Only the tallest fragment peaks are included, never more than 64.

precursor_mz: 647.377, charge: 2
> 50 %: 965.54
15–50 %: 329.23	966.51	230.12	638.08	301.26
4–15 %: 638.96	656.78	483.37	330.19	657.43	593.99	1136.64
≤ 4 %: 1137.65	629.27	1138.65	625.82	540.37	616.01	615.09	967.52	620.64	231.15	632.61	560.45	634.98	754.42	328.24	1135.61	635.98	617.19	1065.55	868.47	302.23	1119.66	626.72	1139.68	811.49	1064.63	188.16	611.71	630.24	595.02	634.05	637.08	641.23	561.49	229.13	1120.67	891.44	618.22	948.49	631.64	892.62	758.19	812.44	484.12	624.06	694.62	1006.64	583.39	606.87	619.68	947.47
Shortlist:
  [+229.1629]-VPGGPPASNLR, secure, 99%
Elemental formula: C54[13C]4H97N16[15N]O16
Calculated mass: 1292.7404 Da
Matched intensity: 64%
Bonds covered: 8 of 10
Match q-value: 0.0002
From protein: Neuron navigator 1 (NAV1, Q8NEY1)
Position in protein: 76-86
Protein's organism: Homo sapiens
Measured neutral mass: 1292.739 Da
Order not fixed by the main ion series: A7-N9
Peak identities:
mz,ion
301.26,a1
329.23,b1 or y6++
483.37,b3
540.37,b4
560.45,y5
638.08,parent-H2O++
657.43,y6
754.42,y7
868.47,y9
965.54,y10
966.51,y10 iso1
1006.64,b9
1119.66,b10
1120.67,b10 iso1

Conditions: The sample was sourced from Homo sapiens. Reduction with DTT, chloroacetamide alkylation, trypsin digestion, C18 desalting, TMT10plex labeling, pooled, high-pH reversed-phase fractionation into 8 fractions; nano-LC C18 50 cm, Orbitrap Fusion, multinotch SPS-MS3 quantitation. The protein sample was treated with trypsin for digestion. The instrument was Orbitrap Fusion, and the fragmentation method was CID. Fragments were measured at unit resolution, so match them within 0.5 m/z.